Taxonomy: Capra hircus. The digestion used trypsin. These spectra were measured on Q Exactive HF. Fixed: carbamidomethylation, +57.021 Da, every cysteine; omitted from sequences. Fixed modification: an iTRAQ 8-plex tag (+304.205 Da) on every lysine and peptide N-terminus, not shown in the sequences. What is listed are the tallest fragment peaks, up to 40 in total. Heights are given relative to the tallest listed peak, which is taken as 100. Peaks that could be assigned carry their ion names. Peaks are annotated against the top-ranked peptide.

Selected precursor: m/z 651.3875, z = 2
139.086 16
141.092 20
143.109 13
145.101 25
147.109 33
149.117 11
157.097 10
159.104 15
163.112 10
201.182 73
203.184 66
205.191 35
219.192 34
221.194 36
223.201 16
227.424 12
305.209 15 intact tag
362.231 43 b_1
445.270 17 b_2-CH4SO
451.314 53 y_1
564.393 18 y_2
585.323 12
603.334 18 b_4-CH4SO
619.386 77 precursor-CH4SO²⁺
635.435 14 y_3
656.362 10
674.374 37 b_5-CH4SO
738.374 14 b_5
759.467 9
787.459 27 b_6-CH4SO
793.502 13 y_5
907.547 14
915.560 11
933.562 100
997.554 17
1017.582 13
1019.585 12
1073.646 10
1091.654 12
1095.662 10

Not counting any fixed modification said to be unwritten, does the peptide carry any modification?
Yes, the following: oxidation on M2.

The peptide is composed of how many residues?
7 residues.

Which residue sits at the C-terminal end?
Lysine (K).

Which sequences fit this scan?
GM[Oxidation]GTALK
Probability: 0.99

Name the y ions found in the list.
y1, y2, y3 and y5.

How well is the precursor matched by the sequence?
Expected m/z 651.3890; deviation -2.3 ppm.

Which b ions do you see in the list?
b1 and b5.

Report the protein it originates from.
Prohibitin (PHB2, A0A452EYS8), residues 18 to 24 (other genes whose proteins hold it: 1).